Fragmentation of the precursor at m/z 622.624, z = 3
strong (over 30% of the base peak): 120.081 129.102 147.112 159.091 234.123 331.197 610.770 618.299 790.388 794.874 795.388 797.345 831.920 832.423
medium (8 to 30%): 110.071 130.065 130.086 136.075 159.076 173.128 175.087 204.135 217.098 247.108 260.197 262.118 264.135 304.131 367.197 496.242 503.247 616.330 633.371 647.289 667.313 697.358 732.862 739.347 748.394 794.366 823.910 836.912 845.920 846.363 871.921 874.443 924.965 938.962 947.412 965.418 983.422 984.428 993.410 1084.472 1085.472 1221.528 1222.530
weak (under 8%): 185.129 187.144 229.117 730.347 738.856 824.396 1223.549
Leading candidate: NFQALAHTWWDEYGK, probability 0.99
Calculated mass: 1864.8533 Da; Intensity explained: 42%; Backbone bonds with an ion: 9 of 14; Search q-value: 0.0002; Residues the ladder does not order: N1-F2, Q3-A6, W10-D11
Fragment matches: 110.071 is H immonium, 120.081 is F immonium, 129.102 is y1-H2O, 130.086 is y1-NH3, 136.075 is Y immonium, 147.112 is y1, 159.091 is W immonium, 204.135 is y2, 234.123 is a2, 262.118 is b2, 367.197 is y3, 496.242 is y4, 794.366 is y13-NH3++, 794.874 is y13-NH3++ iso1, 797.345 is y6, 965.418 is y7-H2O, 983.422 is y7, 1084.472 is y8, 1221.528 is y9

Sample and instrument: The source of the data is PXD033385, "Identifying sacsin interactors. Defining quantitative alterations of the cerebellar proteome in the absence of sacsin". Species in the dataset: Homo sapiens and Mus musculus. Digest: trypsin. MS2 fragmentation method: HCD.